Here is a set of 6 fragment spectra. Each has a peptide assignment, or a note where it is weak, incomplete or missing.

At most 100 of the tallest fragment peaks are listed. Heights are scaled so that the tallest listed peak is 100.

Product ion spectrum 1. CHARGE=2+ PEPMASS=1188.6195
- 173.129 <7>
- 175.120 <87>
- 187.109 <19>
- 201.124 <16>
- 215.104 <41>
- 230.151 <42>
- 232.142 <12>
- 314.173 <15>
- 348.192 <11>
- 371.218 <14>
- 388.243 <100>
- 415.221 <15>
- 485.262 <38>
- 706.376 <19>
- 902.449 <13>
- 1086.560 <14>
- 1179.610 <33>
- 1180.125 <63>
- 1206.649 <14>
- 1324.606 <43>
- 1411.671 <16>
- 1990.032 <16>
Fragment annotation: 388.243 -> y3, 175.120 -> y1, 230.151 -> int(TK), 215.104 -> b2, 485.262 -> y4-H2O, 1179.610 -> parent-H2O^2, 187.109 -> a2, 706.376 -> b6, 201.124 -> int(VT), 314.173 -> b3, 415.221 -> b4, 371.218 -> y3-NH3, 173.129 -> int(VT-CO)
Assignment: DVVTKYSNFVSFPLYLN[+0.9840]GRR
Probability: 0.80
Measured neutral mass: 2375.224 Da

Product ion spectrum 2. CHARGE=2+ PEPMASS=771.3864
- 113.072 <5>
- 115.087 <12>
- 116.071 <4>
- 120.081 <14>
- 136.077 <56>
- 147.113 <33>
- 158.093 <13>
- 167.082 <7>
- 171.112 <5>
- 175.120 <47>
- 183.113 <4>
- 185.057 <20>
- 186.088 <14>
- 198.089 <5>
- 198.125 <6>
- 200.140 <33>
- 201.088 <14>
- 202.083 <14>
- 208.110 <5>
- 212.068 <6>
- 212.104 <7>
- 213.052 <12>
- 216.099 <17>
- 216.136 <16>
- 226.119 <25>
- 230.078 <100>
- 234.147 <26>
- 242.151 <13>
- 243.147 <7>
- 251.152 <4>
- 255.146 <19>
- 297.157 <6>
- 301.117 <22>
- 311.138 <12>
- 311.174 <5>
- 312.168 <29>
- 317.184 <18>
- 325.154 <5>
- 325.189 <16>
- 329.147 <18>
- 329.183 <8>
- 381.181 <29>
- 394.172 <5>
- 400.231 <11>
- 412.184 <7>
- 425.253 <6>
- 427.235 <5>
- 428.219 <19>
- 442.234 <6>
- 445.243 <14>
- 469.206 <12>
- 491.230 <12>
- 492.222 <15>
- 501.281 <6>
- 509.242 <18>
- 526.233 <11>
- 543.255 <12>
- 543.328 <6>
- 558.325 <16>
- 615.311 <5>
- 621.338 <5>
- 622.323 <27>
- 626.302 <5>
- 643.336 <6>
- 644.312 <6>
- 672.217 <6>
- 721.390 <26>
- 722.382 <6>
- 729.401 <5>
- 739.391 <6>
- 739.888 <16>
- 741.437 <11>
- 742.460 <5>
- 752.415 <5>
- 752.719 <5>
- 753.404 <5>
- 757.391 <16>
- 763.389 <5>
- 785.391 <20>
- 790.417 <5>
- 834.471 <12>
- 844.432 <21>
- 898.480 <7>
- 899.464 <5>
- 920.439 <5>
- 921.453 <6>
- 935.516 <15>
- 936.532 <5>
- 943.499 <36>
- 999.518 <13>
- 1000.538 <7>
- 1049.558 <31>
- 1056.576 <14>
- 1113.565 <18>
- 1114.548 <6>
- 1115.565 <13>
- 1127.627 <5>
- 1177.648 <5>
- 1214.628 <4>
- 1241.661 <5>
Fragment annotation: nothing assigned
Assignment: not identified
Measured neutral mass: 1540.758 Da

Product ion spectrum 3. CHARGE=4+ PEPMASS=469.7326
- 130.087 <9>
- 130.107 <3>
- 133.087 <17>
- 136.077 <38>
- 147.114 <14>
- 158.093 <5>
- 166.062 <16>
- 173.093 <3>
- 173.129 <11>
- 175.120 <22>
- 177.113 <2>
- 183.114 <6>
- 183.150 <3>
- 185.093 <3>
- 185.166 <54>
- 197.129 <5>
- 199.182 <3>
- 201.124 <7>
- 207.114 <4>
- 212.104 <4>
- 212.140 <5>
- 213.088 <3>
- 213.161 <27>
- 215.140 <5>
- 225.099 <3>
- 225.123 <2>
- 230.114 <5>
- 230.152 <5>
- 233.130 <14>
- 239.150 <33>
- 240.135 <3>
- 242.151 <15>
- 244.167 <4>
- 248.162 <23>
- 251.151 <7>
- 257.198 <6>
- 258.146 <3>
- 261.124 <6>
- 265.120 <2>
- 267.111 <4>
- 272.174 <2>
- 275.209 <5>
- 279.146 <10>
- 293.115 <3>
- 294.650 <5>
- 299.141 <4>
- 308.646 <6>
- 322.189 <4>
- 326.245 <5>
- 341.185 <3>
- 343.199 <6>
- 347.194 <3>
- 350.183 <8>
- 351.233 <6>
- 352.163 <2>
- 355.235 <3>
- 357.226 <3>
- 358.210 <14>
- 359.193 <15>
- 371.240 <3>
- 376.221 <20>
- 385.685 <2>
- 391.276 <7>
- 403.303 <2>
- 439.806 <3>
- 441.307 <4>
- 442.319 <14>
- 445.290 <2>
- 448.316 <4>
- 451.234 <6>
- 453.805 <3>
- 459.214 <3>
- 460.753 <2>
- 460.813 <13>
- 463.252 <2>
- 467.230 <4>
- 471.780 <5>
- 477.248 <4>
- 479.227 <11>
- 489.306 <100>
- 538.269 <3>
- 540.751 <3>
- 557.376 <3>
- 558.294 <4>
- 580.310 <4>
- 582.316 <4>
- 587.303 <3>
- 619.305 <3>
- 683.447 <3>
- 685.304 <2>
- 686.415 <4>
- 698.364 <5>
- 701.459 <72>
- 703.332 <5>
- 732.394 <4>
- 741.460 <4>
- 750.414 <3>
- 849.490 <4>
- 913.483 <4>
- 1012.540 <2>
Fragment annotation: 136.077 -> imm. Y, 166.062 -> b1, 147.114 -> y1, 479.227 -> b4, 279.146 -> b2, 130.087 -> y1-NH3, 350.183 -> b3, 251.151 -> a2, 308.646 -> b5^2, 451.234 -> a4, 257.198 -> y2-H2O, 275.209 -> y2, 913.483 -> y7, 322.189 -> a3, 849.490 -> y7-CH4SO, 587.303 -> y9^2, 557.376 -> y5-CH4SO, 750.414 -> y6, 352.163 -> b6^2, 685.304 -> b6-H2O, 403.303 -> y3
Assignment: [+27.9949]-HLAEHSPYYEAM[+15.9949]KKK
Probability: 0.70
Measured neutral mass: 1874.901 Da

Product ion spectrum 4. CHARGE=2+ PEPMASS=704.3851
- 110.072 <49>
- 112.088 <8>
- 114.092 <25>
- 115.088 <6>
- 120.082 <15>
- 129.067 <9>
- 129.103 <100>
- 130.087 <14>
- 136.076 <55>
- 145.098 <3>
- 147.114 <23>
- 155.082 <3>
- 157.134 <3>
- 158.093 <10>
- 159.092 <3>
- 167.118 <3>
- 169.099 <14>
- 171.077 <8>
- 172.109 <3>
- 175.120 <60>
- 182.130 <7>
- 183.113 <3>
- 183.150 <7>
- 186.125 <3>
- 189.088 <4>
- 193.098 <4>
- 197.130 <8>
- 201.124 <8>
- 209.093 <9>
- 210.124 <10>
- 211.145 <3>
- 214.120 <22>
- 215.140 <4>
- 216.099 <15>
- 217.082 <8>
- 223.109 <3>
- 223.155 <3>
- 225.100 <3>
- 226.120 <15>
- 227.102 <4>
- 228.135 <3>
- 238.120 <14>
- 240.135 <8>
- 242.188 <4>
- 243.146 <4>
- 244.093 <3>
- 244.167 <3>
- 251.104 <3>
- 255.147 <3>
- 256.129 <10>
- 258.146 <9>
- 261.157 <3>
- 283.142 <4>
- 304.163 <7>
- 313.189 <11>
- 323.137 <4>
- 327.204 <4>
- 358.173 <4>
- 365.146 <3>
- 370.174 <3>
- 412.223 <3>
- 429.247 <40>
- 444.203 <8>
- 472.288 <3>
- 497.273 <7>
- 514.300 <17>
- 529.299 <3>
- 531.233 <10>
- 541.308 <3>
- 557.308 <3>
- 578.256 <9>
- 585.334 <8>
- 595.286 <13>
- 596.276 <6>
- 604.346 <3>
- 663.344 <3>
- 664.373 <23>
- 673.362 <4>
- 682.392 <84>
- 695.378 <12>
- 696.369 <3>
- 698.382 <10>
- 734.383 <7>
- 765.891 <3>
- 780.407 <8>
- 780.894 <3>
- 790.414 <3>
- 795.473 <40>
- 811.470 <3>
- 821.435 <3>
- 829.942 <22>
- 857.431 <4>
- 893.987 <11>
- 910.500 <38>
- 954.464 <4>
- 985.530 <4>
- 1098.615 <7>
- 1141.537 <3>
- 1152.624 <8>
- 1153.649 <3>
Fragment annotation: 682.392 -> y6, 175.120 -> y1, 795.473 -> y7, 910.500 -> y8, 114.092 -> a1, 664.373 -> y6-H2O, 514.300 -> y4, 238.120 -> b2-H2O, 595.286 -> b5-H2O, 695.378 -> parent-H2O^2, 158.093 -> y1-NH3, 256.129 -> b2, 112.088 -> imm. R-NH3, 585.334 -> y5, 304.163 -> y2, 497.273 -> y4-NH3, 596.276 -> b5-NH3, 358.173 -> int(NKD), 228.135 -> a2, 412.223 -> b7^2, 370.174 -> b3
Assignment: [+42.0106]-VNNKDLPAPIER
Probability: 0.90
Mods: acetylation on the N-terminus
Intensity explained: 36%
Measured neutral mass: 1406.756 Da
Order not shown by the fragments: V1-N2, P9-I10

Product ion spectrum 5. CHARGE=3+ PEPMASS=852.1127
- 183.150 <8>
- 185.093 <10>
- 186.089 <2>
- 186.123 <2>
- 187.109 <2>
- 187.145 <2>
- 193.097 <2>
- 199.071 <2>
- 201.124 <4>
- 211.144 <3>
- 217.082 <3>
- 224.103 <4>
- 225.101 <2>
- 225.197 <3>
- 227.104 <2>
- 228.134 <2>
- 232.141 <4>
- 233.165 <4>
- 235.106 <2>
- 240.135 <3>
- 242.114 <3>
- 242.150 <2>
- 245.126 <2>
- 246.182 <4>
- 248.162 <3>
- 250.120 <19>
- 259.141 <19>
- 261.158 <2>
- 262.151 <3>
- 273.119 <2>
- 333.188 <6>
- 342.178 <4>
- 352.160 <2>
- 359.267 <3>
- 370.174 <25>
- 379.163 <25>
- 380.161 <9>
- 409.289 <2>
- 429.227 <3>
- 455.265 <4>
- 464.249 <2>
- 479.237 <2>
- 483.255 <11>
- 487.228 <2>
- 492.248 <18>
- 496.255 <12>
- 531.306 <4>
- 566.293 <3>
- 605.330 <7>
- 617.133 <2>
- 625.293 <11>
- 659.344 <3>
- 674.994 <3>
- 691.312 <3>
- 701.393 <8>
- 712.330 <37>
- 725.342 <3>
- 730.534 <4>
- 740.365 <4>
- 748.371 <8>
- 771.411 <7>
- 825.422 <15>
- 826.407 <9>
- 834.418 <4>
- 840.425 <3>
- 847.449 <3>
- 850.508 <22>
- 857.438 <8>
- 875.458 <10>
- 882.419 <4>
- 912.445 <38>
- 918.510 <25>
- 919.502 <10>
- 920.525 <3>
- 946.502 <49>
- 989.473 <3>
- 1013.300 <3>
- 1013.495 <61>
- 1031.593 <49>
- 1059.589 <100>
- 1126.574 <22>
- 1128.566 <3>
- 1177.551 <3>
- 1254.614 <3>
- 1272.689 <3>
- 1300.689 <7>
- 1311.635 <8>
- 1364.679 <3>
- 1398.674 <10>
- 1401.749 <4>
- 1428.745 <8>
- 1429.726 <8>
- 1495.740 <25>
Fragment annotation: 1059.589 -> b9, 1013.495 -> y9, 946.502 -> b8, 1031.593 -> a9, 912.445 -> y8, 712.330 -> y6, 918.510 -> a8, 1495.740 -> y14, 370.174 -> int(PSGQ), 1126.574 -> y10, 825.422 -> y7, 496.255 -> y4, 625.293 -> y5, 483.255 -> int(PSGQL), 1398.674 -> y13, 185.093 -> int(PS), 875.458 -> b7, 701.393 -> b5, 1311.635 -> y12, 1428.745 -> b13, 857.438 -> b7-H2O, 748.371 -> y14^2, 183.150 -> int(LP-CO), 771.411 -> b14^2, 1300.689 -> b12, 333.188 -> y3, 224.103 -> int(PSG-H2O), 201.124 -> int(SL), 211.144 -> int(LP), 429.227 -> b7-H2O^2, 262.151 -> y2, 242.114 -> int(PSG), 1272.689 -> a12, 1254.614 -> y11, 225.197 -> a2, 840.425 -> y16^2, 217.082 -> int(ES), 245.126 -> y2-NH3, 199.071 -> int(ES-H2O), 409.289 -> b3, 235.106 -> int(YA), 186.089 -> int(GQ), 273.119 -> int(SGQ), 242.150 -> int(QL)
Assignment: [+26.0157]-LLRYESSALPSGQLTSLSEYASR
Probability: 0.80
Measured neutral mass: 2553.316 Da

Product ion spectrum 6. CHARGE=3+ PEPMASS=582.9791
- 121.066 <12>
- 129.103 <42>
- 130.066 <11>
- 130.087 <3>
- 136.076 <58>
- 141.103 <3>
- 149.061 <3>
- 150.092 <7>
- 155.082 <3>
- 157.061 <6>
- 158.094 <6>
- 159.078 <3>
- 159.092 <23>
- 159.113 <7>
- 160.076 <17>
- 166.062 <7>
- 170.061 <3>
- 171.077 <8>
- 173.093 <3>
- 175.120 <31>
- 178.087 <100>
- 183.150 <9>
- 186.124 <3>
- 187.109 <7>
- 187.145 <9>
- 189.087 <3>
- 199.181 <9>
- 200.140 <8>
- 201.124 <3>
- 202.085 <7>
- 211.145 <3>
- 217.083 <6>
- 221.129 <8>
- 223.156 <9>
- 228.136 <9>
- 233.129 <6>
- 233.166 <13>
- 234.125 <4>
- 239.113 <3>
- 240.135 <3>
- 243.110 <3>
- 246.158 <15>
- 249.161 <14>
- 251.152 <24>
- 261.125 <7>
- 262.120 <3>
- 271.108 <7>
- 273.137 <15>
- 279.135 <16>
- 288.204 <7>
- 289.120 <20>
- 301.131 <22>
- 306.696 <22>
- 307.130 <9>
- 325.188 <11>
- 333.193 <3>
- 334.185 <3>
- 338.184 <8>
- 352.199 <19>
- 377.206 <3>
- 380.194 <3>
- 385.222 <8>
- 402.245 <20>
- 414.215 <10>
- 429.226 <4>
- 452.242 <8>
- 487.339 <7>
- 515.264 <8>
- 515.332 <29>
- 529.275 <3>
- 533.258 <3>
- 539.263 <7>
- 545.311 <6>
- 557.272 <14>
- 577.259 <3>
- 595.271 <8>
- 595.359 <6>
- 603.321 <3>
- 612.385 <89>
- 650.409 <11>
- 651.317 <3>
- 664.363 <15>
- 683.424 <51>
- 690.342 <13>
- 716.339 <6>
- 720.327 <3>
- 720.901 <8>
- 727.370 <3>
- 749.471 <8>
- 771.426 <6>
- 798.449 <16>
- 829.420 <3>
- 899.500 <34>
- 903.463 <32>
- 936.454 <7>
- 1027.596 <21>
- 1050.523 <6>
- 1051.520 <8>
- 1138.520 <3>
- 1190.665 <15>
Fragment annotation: 178.087 -> a1, 612.385 -> y5, 136.076 -> imm. Y, 683.424 -> y6, 899.500 -> y8, 175.120 -> y1, 515.332 -> y4, 251.152 -> int(LH), 301.131 -> int(HY), 306.696 -> y5^2, 1027.596 -> y9, 402.245 -> y3, 289.120 -> b2-H2O, 352.199 -> int(TLH), 279.135 -> b4^2, 798.449 -> y7, 273.137 -> int(HY-CO), 664.363 -> y11^2, 1190.665 -> y10, 557.272 -> b4, 325.188 -> int(PLN), 414.215 -> int(LHY), 183.150 -> int(PL-CO), 307.130 -> b2, 228.136 -> int(LN), 223.156 -> int(LH-CO), 515.264 -> int(TLHY), 385.222 -> y3-NH3, 200.140 -> int(LN-CO), 720.901 -> y12^2, 288.204 -> y2, 539.263 -> b4-H2O, 771.426 -> y13^2, 595.359 -> y5-NH3, 217.083 -> int(TD), 158.094 -> y1-NH3, 429.226 -> int(HYK), 529.275 -> a4, 189.087 -> int(TD-CO), 211.145 -> int(PL), 720.327 -> b5
Assignment: [+42.0106]-YTLHYKTDAPLNIR
Probability: 0.90
Mods: acetylation on the N-terminus
Intensity explained: 64%
Taxon: Homo sapiens
Measured neutral mass: 1745.915 Da
Order not shown by the fragments: none

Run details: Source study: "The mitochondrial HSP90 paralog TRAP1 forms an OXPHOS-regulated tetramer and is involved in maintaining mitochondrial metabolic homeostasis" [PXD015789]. Sample organism: Homo sapiens. Sample details: strain: HEK293T; material: mitochondrial lysate pull-down; treatment: bait: TRAP1 wild type. The protease here was trypsin. Data were collected with HCD fragmentation on Q Exactive.